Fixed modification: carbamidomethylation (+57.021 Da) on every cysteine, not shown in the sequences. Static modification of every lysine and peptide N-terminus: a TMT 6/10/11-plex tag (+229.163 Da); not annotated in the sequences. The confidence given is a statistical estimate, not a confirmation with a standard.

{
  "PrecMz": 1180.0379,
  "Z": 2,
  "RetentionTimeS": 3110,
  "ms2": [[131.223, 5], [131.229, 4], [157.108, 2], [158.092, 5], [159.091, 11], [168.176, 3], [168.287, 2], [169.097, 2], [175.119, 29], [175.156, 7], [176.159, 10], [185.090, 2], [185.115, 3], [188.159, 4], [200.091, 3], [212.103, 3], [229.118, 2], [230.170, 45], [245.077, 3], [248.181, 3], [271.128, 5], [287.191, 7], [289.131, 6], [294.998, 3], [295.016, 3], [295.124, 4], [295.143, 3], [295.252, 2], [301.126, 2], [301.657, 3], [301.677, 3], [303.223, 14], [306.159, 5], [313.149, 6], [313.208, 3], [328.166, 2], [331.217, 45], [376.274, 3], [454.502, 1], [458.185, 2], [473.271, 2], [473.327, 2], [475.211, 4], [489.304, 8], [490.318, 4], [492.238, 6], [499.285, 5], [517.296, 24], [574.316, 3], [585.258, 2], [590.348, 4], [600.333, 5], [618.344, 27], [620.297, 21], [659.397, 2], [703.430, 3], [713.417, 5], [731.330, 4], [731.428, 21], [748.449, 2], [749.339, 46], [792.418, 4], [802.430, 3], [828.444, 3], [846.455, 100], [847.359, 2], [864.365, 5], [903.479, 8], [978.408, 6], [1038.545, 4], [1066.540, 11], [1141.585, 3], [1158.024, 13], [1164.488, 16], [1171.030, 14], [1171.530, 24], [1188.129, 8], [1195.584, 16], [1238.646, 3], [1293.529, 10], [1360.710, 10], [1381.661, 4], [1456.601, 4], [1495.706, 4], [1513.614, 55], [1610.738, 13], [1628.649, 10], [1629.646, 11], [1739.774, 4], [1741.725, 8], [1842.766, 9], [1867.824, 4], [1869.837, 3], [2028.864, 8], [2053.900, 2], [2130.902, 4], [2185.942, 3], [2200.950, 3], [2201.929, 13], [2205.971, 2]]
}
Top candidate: TWTLDGYEWNDEQWMR
Assignment confidence: 99%
Lower-ranked matches: none
Modified residues: only the fixed ones
Calculated monoisotopic mass: 2358.0578 Da
Cleavages seen: 15 of 15
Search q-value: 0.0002
From protein: 1,4-alpha-glucan branching enzyme GlgB (glgB, A0A6P1ZLC7)
Residues: 124-139
Organism: Oceanidesulfovibrio marinus
Neutral mass: 2358.061 Da
Peak labels:
| m/z | ion |
|---|---|
| 157.108 | y1-H2O |
| 158.092 | y1-NH3 |
| 159.091 | W immonium |
| 175.119 | y1 |
| 229.118 | int LD |
| 230.170 | whole tag |
| 245.077 | int DE |
| 289.131 | y2-NH3 |
| 301.126 | int WN |
| 303.223 | a1 |
| 306.159 | y2 |
| 331.217 | b1 |
| 475.211 | y3-NH3 |
| 489.304 | a2 |
| 492.238 | y3 |
| 499.285 | b2-H2O |
| 517.296 | b2 |
| 590.348 | a3 |
| 600.333 | b3-H2O |
| 618.344 | b3 |
| 620.297 | y4 |
| 703.430 | a4 |
| 713.417 | b4-H2O |
| 731.330 | y5-H2O |
| 731.428 | b4 |
| 749.339 | y5 |
| 828.444 | b5-H2O |
| 846.455 | b5 |
| 864.365 | y6 |
| 903.479 | b6 |
| 978.408 | y7 |
| 1038.545 | a7 |
| 1066.540 | b7 |
| 1164.488 | y8 |
| 1171.030 | p-H2O^2 |
| 1171.530 | p-NH3^2 |
| 1195.584 | b8 |
| 1293.529 | y9 |
| 1381.661 | b9 |
| 1456.601 | y10 |
| 1495.706 | b10 |
| 1513.614 | y11 |
| 1610.738 | b11 |
| 1628.649 | y12 |
| 1629.646 | y12 isotope |
| 1739.774 | b12 |
| 1741.725 | y13 |
| 1842.766 | y14 |
| 1867.824 | b13 |
| 2028.864 | y15 |
| 2053.900 | b14 |

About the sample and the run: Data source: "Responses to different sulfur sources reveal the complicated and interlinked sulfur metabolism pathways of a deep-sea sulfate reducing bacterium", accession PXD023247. Sample origin: Oceanidesulfovibrio marinus. The protease used was trypsin. Acquired on Q Exactive Plus with HCD.